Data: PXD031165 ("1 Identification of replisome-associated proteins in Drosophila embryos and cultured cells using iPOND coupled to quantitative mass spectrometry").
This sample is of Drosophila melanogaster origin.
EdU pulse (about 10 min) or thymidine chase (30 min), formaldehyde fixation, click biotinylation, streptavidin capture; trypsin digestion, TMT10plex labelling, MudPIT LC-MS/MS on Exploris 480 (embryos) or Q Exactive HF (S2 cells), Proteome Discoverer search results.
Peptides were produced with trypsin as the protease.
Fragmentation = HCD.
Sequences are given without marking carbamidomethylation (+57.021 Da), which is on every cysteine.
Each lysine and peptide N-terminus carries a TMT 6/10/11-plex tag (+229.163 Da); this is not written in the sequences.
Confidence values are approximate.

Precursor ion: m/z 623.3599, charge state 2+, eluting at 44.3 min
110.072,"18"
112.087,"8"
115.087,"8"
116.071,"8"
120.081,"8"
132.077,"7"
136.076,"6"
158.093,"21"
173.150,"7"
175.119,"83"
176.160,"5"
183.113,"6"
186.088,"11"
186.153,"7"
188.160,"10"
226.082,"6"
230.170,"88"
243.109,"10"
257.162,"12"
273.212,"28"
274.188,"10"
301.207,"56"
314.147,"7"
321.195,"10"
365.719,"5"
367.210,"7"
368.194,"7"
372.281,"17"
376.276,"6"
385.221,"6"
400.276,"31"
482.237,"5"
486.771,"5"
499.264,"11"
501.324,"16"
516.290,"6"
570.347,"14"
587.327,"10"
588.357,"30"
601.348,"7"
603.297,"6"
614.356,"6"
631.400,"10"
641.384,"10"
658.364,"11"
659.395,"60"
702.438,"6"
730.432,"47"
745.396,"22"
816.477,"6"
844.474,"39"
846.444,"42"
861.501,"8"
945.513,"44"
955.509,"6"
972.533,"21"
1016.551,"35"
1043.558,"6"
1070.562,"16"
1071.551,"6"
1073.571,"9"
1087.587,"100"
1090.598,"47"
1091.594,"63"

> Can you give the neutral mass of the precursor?
1244.705 Da, which is the difference m/z − 1.00728 multiplied by 2.

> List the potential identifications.
AVTSAANQVR, 0.99

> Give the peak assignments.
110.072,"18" unknown
112.087,"8" imm R-NH3
115.087,"8" unknown
116.071,"8" unknown
120.081,"8" unknown
132.077,"7" unknown
136.076,"6" unknown
158.093,"21" y(1)-NH3
173.150,"7" unknown
175.119,"83" y(1)
176.160,"5" unknown
183.113,"6" unknown
186.088,"11" internal-AN
186.153,"7" unknown
188.160,"10" unknown
226.082,"6" unknown
230.170,"88" tag ion
243.109,"10" internal-NQ
257.162,"12" y(2)-NH3
273.212,"28" a(1)
274.188,"10" y(2)
301.207,"56" b(1)
314.147,"7" internal-ANQ
321.195,"10" unknown
365.719,"5" unknown
367.210,"7" unknown
368.194,"7" unknown
372.281,"17" a(2)
376.276,"6" unknown
385.221,"6" y(3)-NH3
400.276,"31" b(2)
482.237,"5" unknown
486.771,"5" unknown
499.264,"11" y(4)-NH3
501.324,"16" b(3)
516.290,"6" y(4)
570.347,"14" b(4)-H2O
587.327,"10" y(5)
588.357,"30" b(4)
601.348,"7" unknown
603.297,"6" unknown
614.356,"6" p-H2O++
631.400,"10" a(5)
641.384,"10" b(5)-H2O
658.364,"11" y(6)
659.395,"60" b(5)
702.438,"6" a(6)
730.432,"47" b(6)
745.396,"22" y(7)
816.477,"6" a(7)
844.474,"39" b(7)
846.444,"42" y(8)
861.501,"8" unknown
945.513,"44" y(9)
955.509,"6" b(8)-NH3
972.533,"21" b(8)
1016.551,"35" unknown
1043.558,"6" unknown
1070.562,"16" unknown
1071.551,"6" unknown
1073.571,"9" unknown
1087.587,"100" unknown
1090.598,"47" unknown
1091.594,"63" unknown